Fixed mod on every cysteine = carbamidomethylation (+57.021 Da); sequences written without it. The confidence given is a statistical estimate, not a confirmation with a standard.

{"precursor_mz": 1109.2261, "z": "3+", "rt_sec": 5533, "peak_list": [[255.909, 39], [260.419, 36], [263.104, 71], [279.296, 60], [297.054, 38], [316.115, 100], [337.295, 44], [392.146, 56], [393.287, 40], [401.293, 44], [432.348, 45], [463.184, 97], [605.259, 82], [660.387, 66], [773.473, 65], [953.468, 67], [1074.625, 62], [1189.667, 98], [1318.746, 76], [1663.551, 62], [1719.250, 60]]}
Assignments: y3 at 401.293; y5 at 660.387; y6 at 773.473; y9 at 1074.625; y10 at 1189.667; b6 at 605.259; internal DEA at 316.115; internal FDE at 392.146; internal AFDE at 463.184
Peptide candidates:
1. AAFDEAIAQLDQLNEESYKDSTLIMQLLR: 0.60
2. another sequence or form: 0.40

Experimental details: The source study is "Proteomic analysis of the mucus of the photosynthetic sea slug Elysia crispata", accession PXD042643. Sampled organism(s): Elysia crispata. Experimental condition: material: mucus; time: adult. Cleavage enzyme: trypsin. These are HCD spectra acquired on Q Exactive.